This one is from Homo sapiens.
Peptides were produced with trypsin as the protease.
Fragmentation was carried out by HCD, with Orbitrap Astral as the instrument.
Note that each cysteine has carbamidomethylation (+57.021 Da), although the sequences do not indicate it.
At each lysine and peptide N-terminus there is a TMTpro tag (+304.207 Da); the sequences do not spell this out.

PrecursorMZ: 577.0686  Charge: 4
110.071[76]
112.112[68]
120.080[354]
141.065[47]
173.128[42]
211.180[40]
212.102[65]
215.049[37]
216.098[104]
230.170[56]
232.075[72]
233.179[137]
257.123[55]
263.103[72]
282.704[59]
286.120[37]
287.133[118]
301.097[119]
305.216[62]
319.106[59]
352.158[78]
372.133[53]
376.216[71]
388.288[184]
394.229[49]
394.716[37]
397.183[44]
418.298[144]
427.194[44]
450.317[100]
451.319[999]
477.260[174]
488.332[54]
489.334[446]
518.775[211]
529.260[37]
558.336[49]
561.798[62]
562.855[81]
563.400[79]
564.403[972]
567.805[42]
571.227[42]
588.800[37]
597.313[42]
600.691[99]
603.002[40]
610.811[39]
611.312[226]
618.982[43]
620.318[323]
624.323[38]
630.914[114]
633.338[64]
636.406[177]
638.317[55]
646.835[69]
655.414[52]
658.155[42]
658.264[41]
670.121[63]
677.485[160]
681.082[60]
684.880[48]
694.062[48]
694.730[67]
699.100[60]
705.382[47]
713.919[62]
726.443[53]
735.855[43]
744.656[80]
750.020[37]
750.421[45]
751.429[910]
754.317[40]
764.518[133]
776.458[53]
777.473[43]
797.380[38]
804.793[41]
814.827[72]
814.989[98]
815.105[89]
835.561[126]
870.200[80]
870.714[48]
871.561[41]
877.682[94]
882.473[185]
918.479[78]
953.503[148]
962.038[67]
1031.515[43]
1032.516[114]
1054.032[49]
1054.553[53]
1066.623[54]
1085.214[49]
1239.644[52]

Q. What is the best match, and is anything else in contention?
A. LAFDMATNAACASLLK (confidence 0.99)

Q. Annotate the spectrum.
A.
120.080 immonium F
216.098 TN internal
232.075 AC internal
257.123 NAA internal
263.103 FD internal
282.704 y2++
287.133 ATN internal
301.097 CAS-H2O internal
305.216 intact tag
319.106 CAS internal
418.298 b1
451.319 y1
489.334 b2
564.403 y2
636.406 b3
677.485 y3
751.429 b4
764.518 y4
835.561 y5
882.473 b5
953.503 b6
1054.553 b7
1066.623 y7
1239.644 b9